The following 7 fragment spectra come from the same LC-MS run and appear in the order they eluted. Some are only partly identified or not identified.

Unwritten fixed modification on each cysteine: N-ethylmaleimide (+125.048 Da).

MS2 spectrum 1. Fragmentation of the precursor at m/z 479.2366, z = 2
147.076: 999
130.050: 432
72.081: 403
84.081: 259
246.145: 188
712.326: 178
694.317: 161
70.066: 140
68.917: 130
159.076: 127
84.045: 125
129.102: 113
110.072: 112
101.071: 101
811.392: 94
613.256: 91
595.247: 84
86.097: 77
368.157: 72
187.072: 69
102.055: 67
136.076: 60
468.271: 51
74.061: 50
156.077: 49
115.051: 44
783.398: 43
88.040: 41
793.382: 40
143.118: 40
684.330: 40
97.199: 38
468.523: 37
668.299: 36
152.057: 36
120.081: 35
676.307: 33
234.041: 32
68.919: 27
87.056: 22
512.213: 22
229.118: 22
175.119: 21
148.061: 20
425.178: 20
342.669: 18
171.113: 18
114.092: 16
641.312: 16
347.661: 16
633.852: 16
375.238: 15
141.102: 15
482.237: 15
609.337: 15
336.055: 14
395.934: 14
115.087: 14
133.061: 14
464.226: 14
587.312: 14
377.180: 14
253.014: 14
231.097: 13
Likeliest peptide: TEHGSTVVQ
ID confidence: 0.99
Fragment matches: 147.076: y1 | 246.145: y2 | 231.097: b2 | 368.157: b3 | 425.178: b4 | 512.213: b5 | 613.256: b6 | 712.326: b7 | 811.392: b8 | 130.050: y1-NH3 | 229.118: y2-NH3 | 595.247: b6-H2O | 694.317: b7-H2O | 347.661: b7-H2O²⁺ | 793.382: b8-H2O | 74.061: a1 | 684.330: a7 | 783.398: a8 | 72.081: imm. V | 84.045: imm. E-H2O | 101.071: imm. Q | 102.055: imm. E | 110.072: imm. H

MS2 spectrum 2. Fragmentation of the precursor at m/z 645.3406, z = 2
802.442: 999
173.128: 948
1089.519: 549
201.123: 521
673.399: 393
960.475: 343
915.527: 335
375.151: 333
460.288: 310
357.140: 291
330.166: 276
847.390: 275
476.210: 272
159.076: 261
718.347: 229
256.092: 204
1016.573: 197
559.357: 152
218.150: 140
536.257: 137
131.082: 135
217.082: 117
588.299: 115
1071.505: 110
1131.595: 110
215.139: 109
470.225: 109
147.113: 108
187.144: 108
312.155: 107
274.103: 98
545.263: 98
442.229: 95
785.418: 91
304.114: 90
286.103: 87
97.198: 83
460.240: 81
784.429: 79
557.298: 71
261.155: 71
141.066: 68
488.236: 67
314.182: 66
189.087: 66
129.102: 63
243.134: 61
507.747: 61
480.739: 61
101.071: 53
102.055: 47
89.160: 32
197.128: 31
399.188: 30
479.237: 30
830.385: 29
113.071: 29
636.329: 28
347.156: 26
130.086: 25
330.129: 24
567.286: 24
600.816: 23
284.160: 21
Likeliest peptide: ASDTIENVK[+114.0429]AK
ID confidence: 0.99
Fragment matches: 147.113: y1 | 218.150: y2 | 460.288: y3 | 559.357: y4 | 673.399: y5 | 802.442: y6 | 915.527: y7 | 1016.573: y8 | 1131.595: y9 | 159.076: b2 | 274.103: b3 | 375.151: b4 | 488.236: b5 | 830.385: b8 | 129.102: y1-H2O | 130.086: y1-NH3 | 201.123: y2-NH3 | 784.429: y6-H2O | 785.418: y6-NH3 | 557.298: y9-H2O²⁺ | 600.816: y10-H2O²⁺ | 141.066: b2-H2O | 256.092: b3-H2O | 357.140: b4-H2O | 470.225: b5-H2O | 131.082: a2 | 347.156: a4 | 460.240: a5 | 636.329: precursor-H2O²⁺ | 187.144: internal-TI-CO | 189.087: internal-DT-CO | 197.128: internal-TI-H2O | 215.139: internal-TI | 217.082: internal-DT | 243.134: internal-IE | 286.103: internal-SDT-H2O | 304.114: internal-SDT | 312.155: internal-DTI-H2O | 314.182: internal-K[+114.0429]A | 330.166: internal-DTI | 102.055: imm. E

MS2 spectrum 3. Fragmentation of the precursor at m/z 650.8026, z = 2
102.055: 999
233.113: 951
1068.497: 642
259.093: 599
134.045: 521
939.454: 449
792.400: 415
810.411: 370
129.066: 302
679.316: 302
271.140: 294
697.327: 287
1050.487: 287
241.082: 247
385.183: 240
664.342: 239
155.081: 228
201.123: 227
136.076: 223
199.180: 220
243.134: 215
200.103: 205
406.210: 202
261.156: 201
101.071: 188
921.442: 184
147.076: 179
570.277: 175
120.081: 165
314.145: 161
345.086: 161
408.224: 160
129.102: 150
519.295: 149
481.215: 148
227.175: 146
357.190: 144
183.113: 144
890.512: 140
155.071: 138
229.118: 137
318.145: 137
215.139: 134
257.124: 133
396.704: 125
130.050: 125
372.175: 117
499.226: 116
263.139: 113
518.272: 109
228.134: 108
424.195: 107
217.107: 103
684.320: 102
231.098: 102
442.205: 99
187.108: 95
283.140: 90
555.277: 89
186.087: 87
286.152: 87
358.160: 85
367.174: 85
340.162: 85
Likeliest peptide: GAAGGAGGPTIEEVD
ID confidence: 0.99
Fragment matches: 134.045: y1 | 233.113: y2 | 129.066: b2 | 200.103: b3 | 257.124: b4 | 314.145: b5 | 385.183: b6 | 442.205: b7 | 499.226: b8 | 697.327: b10 | 810.411: b11 | 939.454: b12 | 1068.497: b13 | 367.174: b6-H2O | 424.195: b7-H2O | 481.215: b8-H2O | 679.316: b10-H2O | 792.400: b11-H2O | 921.442: b12-H2O | 1050.487: b13-H2O | 101.071: a2 | 286.152: a5 | 357.190: a6 | 155.081: internal-GP | 186.087: internal-AGG | 201.123: internal-EV-CO | 215.139: internal-TI | 229.118: internal-EV | 231.098: internal-EE-CO | 241.082: internal-EE-H2O | 243.134: internal-IE | 259.093: internal-EE | 283.140: internal-AGGP | 358.160: internal-EEV | 372.175: internal-IEE | 570.277: internal-PTIEE | 102.055: imm. E

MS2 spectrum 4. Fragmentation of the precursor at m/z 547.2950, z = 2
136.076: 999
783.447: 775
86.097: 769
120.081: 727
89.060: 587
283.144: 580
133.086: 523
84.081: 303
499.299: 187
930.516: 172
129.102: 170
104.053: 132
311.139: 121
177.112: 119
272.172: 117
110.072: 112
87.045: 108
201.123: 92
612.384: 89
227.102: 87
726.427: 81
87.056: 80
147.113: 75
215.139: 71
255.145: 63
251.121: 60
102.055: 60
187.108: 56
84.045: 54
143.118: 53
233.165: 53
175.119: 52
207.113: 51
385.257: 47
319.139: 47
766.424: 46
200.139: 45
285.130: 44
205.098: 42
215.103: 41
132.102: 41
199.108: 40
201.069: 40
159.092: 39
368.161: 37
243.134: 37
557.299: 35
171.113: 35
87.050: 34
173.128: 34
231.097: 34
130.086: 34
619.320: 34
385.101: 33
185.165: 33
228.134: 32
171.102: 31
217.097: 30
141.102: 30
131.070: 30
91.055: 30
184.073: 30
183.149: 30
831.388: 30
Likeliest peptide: YFGNINLPR
ID confidence: 0.99
Fragment matches: 175.119: y1 | 272.172: y2 | 385.257: y3 | 499.299: y4 | 612.384: y5 | 726.427: y6 | 783.447: y7 | 930.516: y8 | 311.139: b2 | 368.161: b3 | 255.145: y2-NH3 | 766.424: y7-NH3 | 283.144: a2 | 200.139: internal-NI-CO | 205.098: internal-FG | 228.134: internal-NI | 319.139: internal-FGN | 86.097: imm. L/I | 87.056: imm. N | 120.081: imm. F | 136.076: imm. Y

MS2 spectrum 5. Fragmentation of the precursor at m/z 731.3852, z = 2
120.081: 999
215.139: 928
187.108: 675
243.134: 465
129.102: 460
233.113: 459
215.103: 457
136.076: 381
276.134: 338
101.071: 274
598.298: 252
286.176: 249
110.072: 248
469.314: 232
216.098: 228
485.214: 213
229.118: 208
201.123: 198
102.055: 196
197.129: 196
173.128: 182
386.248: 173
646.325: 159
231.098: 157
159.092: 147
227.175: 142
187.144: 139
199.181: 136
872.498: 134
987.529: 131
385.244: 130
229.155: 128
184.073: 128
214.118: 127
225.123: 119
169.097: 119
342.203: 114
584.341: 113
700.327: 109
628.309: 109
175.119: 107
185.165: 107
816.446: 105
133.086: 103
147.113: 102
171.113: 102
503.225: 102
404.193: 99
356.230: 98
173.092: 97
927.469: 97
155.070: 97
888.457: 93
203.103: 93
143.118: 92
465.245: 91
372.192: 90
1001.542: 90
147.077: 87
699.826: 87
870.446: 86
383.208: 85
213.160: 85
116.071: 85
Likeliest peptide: EIFQQK[+114.0429]LIDVD
ID confidence: 0.99
Fragment matches: 233.113: y2 | 816.446: y6 | 243.134: b2 | 646.325: b5 | 888.457: b6 | 1001.542: b7 | 215.103: y2-H2O | 225.123: b2-H2O | 372.192: b3-H2O | 628.309: b5-H2O | 870.446: b6-H2O | 102.055: a1 | 215.139: a2 | 342.203: internal-LID | 404.193: internal-FQQ | 469.314: internal-K[+114.0429]LI | 584.341: internal-K[+114.0429]LID | 101.071: imm. Q | 120.081: imm. F

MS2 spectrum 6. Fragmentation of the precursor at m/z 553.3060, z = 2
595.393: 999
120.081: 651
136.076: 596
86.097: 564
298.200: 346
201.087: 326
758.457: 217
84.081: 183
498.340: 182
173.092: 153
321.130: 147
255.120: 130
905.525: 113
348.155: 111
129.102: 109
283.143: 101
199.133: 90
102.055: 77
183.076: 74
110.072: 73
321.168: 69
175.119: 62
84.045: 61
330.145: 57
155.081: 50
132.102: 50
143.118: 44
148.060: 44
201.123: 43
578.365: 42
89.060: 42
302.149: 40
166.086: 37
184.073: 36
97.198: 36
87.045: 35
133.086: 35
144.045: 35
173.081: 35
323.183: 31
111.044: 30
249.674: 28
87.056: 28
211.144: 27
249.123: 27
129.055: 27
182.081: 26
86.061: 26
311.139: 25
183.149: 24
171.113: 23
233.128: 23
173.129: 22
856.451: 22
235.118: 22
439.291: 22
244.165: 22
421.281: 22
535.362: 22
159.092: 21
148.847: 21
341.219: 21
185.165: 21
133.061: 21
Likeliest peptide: EAFYPPIIR
ID confidence: 0.99
Fragment matches: 175.119: y1 | 498.340: y4 | 249.674: y4²⁺ | 595.393: y5 | 298.200: y5²⁺ | 758.457: y6 | 905.525: y7 | 201.087: b2 | 348.155: b3 | 578.365: y5-NH3 | 183.076: b2-H2O | 330.145: b3-H2O | 102.055: a1 | 173.092: a2 | 183.149: internal-PI-CO | 211.144: internal-PI | 283.143: internal-FY-CO | 311.139: internal-FY | 421.281: internal-PPII | 84.045: imm. E-H2O | 86.097: imm. L/I | 120.081: imm. F | 136.076: imm. Y

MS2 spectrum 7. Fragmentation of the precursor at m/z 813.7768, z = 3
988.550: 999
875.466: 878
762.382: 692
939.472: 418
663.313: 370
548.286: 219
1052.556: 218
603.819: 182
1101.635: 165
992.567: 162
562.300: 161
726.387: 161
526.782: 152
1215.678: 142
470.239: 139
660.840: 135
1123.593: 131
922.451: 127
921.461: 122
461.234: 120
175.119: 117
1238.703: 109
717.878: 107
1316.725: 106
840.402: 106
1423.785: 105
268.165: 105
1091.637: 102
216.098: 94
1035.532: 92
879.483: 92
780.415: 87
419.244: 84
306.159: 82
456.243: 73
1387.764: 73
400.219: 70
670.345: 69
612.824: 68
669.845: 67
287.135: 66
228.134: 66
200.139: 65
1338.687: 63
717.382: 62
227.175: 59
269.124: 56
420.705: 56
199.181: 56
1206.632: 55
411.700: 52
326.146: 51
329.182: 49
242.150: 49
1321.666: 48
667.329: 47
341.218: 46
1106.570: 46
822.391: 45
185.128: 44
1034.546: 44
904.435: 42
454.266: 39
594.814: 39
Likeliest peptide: LAAGLNADNLVATYQK[+114.0429]VHSAIR
ID confidence: 0.25
Fragment matches: 175.119: y1 | 1215.678: y9 | 1316.725: y10 | 1387.764: y11 | 185.128: b2 | 726.387: b8 | 1052.556: b11 | 1123.593: b12 | 879.483: b16²⁺ | 454.266: y7-NH3²⁺ | 1034.546: b11-H2O | 1035.532: b11-NH3 | 1106.570: b12-NH3 | 1206.632: b13-H2O

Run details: Sample source (organism): Caenorhabditis elegans. Worms lysed in urea, trypsin digested, diGly (K-ε-GG) antibody enrichment of Ub-peptides, C18 StageTip cleanup, label-free LC-MS/MS on Q Exactive Plus. Conditions of this sample: material: whole worms; genotype: wild type; time: day 5 of adulthood; extract: diGly (K-ε-GG) peptide enrichment; treatment: rpn-6 RNAi. The sample was digested using trypsin. Fragmented using HCD.